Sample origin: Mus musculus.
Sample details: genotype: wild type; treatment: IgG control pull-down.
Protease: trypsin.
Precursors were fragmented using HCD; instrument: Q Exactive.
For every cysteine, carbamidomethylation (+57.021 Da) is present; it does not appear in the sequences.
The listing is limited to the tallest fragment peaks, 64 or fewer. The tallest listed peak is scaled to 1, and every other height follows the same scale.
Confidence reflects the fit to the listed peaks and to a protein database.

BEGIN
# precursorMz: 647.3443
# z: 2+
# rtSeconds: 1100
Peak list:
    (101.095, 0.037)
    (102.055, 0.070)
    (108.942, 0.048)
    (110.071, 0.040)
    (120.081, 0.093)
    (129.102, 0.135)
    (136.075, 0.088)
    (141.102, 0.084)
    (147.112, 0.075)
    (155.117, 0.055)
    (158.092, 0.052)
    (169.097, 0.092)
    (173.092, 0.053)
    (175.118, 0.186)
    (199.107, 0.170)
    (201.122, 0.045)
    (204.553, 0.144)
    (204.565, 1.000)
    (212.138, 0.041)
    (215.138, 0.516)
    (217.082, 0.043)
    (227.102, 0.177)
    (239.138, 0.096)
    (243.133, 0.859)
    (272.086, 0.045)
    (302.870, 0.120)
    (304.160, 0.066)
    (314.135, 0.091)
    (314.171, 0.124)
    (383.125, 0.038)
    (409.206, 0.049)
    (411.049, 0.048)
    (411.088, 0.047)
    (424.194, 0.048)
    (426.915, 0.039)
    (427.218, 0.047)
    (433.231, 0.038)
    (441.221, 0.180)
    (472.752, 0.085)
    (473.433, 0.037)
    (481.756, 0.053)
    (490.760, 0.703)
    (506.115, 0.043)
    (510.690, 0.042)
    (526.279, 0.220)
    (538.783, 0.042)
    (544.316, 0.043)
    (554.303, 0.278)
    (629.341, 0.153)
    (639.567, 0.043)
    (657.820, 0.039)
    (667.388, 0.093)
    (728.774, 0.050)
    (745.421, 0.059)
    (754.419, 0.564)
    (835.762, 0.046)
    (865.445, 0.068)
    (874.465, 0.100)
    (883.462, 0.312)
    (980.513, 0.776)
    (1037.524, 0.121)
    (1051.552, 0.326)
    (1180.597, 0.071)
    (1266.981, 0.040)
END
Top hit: LEAPESILHER (prob. 0.99)
Backbone bonds with an ion: 10 of 10; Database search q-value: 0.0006; Source protein: Titin (Ttn, A2ASS6); Residues whose order the peaks leave open: none
Peak assignments: 102.055 (imm(E)) | 110.071 (imm(H)) | 141.102 (int AP-CO) | 158.092 (y1-NH3) | 169.097 (int AP) | 175.118 (y1) | 199.107 (int PE-CO) | 201.122 (int SI) | 215.138 (a2) | 217.082 (int ES) | 227.102 (int PE) | 243.133 (b2) | 304.160 (y2) | 314.135 (int PES) | 314.171 (b3) | 424.194 (y3-NH3) | 427.218 (int PESI) | 433.231 (y7-H2O^2) | 441.221 (y3) | 481.756 (y8-H2O^2) | 490.760 (y8^2) | 526.279 (y9^2) | 554.303 (y4) | 667.388 (y5) | 754.419 (y6) | 865.445 (y7-H2O) | 883.462 (y7) | 980.513 (y8) | 1051.552 (y9) | 1180.597 (y10)